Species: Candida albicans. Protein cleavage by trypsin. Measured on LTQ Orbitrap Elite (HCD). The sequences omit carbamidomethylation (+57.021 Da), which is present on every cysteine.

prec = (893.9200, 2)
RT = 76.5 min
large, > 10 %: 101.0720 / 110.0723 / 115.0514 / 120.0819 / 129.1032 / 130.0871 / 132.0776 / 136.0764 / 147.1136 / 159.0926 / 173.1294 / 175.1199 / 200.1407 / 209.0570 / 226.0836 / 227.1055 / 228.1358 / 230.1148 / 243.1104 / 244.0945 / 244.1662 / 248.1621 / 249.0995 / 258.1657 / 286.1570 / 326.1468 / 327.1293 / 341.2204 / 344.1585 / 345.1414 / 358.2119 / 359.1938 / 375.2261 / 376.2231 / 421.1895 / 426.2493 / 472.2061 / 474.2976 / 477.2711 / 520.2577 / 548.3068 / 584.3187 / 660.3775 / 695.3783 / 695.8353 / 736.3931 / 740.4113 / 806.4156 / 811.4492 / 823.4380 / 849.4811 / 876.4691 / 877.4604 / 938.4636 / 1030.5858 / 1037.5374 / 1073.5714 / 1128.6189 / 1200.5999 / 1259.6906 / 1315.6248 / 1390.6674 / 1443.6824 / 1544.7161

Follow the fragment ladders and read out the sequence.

The precursor sits at m/z 893.9200 with charge 2+, so the neutral mass is 1785.825 Da.

From the C-terminus, the y series, with water plus one proton (19.018) as its origin:
y1 147.1136: +128.0958 = K
y2 248.1621: +101.0485 = T
y3 376.2231: +128.0610 = Q
y4 477.2711: +101.0480 = T
y5 548.3068: +71.0357 = A
y6 695.3783: +147.0715 = F
y7 823.4380: +128.0597 = Q
y8 938.4636: +115.0256 = D
y9 1037.5374: +99.0738 = V
y10 1200.5999: +163.0625 = Y
y11 1315.6248: +115.0249 = D
y12 1443.6824: +128.0576 = Q
y13 1544.7161: +101.0337 = T
Intact peptide (MH+) less the final y ion: 242.12 = a gap, perhaps E + L/I, or N + Q

We read the b series from the N-terminus, starting from a proton (1.007):
b2 243.1104: +242.1031 = a gap, perhaps N + Q
b3 344.1585: +101.0481 = T

Sequence with mass gaps: <242.1031>TQDYVDQFATQTK.

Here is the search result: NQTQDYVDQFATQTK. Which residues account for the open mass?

NQ accounts for the 242.1031 gap (calc. 242.102).
Its calculated mass is 1785.817 Da, and the precursor gives 1785.825.

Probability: 99%
Peak assignments: y1 at 147.1136; y2 at 248.1621; y3 at 376.2231; y4 at 477.2711; y5 at 548.3068; y6 at 695.3783; y7 at 823.4380; y8 at 938.4636; y9 at 1037.5374; y10 at 1200.5999; y11 at 1315.6248; y12 at 1443.6824; y13 at 1544.7161; b2 at 243.1104; b3 at 344.1585; y1-H2O at 129.1032; y1-NH3 at 130.0871; y3-H2O at 358.2119; y3-NH3 at 359.1938; y7-NH3 at 806.4156; b2-NH3 at 226.0836; b3-H2O at 326.1468; b3-NH3 at 327.1293; int. QT at 230.1148; int. QD at 244.0945; int. TQD at 345.1414; Q immonium at 101.0720; F immonium at 120.0819; Y immonium at 136.0764